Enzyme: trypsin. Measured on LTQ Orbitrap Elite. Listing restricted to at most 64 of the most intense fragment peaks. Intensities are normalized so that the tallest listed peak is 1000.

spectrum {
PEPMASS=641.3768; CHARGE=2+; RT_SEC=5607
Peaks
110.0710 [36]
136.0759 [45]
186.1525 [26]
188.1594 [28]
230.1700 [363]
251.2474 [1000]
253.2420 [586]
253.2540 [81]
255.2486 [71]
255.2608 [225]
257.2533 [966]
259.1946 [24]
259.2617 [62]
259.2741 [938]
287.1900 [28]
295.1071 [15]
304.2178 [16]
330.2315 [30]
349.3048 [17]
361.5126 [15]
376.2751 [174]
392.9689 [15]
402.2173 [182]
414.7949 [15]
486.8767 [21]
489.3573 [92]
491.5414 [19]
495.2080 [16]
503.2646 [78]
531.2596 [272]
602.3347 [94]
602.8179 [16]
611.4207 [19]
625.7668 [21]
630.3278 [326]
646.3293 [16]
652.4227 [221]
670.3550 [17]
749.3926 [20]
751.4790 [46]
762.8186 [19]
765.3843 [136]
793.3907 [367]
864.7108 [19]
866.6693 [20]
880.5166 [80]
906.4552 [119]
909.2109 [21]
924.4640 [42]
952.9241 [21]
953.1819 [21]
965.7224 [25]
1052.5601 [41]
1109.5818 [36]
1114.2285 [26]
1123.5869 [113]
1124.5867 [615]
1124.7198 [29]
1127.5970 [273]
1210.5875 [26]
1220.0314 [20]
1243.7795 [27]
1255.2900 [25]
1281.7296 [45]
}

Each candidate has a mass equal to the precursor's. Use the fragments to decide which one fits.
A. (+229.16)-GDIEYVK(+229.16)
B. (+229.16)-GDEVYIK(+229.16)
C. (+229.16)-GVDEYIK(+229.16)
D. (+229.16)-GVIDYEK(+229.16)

Chosen: B ((+229.16)-GDEVYIK(+229.16)).

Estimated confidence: very high, 99%
Assigned peaks:
  793.3907 b5
  230.1700 cleaved tag
  630.3278 b4
  531.2596 b3
  652.4227 y3
  402.2173 b2
  376.2751 y1
  602.3347 a4
  489.3573 y2
  503.2646 a3
  136.0759 immonium Y
  287.1900 b1
  259.1946 a1